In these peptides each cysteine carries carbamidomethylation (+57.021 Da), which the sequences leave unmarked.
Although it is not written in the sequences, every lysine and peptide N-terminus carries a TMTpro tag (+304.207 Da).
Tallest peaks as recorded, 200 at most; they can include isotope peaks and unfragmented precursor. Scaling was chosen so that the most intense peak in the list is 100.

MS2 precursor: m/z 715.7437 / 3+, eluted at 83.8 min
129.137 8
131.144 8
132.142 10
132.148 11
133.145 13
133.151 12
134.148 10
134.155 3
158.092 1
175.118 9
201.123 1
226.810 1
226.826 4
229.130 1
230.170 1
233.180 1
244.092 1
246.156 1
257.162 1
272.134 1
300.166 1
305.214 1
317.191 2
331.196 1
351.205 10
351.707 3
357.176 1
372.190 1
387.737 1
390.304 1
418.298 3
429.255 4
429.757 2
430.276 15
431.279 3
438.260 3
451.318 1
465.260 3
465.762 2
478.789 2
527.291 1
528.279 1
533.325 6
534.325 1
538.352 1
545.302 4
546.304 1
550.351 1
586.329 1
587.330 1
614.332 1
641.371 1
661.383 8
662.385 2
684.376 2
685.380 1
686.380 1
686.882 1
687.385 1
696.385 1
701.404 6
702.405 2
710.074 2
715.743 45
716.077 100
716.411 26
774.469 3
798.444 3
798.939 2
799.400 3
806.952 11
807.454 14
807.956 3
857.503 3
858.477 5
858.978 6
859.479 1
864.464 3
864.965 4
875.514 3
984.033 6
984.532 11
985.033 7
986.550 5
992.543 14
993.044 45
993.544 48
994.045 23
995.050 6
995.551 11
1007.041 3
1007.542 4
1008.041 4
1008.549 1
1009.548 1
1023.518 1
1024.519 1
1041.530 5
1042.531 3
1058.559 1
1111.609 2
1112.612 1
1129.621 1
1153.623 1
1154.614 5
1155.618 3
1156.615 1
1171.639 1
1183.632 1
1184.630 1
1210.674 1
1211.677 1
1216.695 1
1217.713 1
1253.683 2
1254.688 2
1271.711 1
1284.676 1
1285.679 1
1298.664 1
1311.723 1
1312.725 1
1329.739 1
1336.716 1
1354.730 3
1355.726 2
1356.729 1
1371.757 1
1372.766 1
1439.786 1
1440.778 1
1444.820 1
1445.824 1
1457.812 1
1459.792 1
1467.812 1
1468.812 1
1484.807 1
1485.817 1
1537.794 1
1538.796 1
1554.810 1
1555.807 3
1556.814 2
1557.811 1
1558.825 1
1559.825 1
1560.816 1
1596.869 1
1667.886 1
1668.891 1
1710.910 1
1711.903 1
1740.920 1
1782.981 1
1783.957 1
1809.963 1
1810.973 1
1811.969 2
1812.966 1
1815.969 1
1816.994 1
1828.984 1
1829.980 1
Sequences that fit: {"LDQLTVIELDRDLAAR": "99%"}
Molecular formula: C87[13C]7H162N24[15N]2O30 | Error: -1.5 ppm | Share of listed intensity explained: 64% | Bond coverage: 14 of 15 | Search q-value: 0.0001 | Neutral mass: 2144.209 Da | Order not fixed by the main ion series: L9-D10
Fragment annotation: 129.14 [reporter ion], 131.14 [reporter ion], 132.14 [reporter ion], 132.15 [reporter ion], 133.15 [reporter ion], 133.15 [reporter ion], 134.15 [reporter ion], 134.16 [reporter ion], 158.09 [y1-NH3], 175.12 [y1], 201.12 [internal-TV], 229.13 [y2-NH3], 244.09 [internal-DQ], 246.16 [y2], 272.13 [internal-DR], 300.17 [y3-NH3], 305.21 [cleaved tag], 317.19 [y3], 351.21 [y6^2], 351.71 [y6^2 isotope], 357.18 [internal-DQL], 390.30 [a1], 418.30 [b1], 430.28 [y4], 431.28 [y4 isotope], 465.26 [y8^2], 465.76 [y8^2 isotope], 527.29 [y5-H2O], 528.28 [y5-NH3], 533.33 [b2], 534.33 [b2 isotope], 545.30 [y5], 546.30 [y5 isotope], 586.33 [y10^2], 661.38 [b3], 662.39 [b3 isotope], 684.38 [y6-NH3], 685.38 [y6-NH3 isotope], 686.38 [y12^2], 686.88 [y12^2 isotope], 687.39 [y12^2 2nd isotope], 701.40 [y6], 702.41 [y6 isotope], 710.07 [parent-NH3^3], 715.74 [parent^3], 716.08 [parent^3 isotope], 716.41 [parent^3 2nd isotope], 774.47 [b4], 798.44 [y14-NH3^2], 798.94 [y14-NH3^2 isotope], 799.40 [y7-NH3], 806.95 [y14^2], 807.45 [y14^2 isotope], 807.96 [y14^2 2nd isotope], 857.50 [b5-H2O], 858.48 [b12^2], 858.98 [b12^2 isotope], 859.48 [b12^2 2nd isotope], 864.46 [y15^2], 864.97 [y15^2 isotope], 875.51 [b5], 1041.53 [y9-NH3], 1042.53 [y9-NH3 isotope], 1058.56 [y9], 1153.62 [y10-H2O], 1154.61 [y10-NH3], 1155.62 [y10-NH3 isotope], 1156.62 [y10-NH3 2nd isotope], 1171.64 [y10], 1253.68 [y11-NH3], 1254.69 [y11-NH3 isotope], 1354.73 [y12-NH3], 1355.73 [y12-NH3 isotope], 1356.73 [y12-NH3 2nd isotope], 1371.76 [y12], 1372.77 [y12 isotope], 1444.82 [b10], 1445.82 [b10 isotope], 1467.81 [y13-NH3], 1468.81 [y13-NH3 isotope], 1710.91 [y15-NH3], 1711.90 [y15-NH3 isotope]

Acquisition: Protease for the digest: trypsin. MS instrument: Orbitrap Fusion Lumos.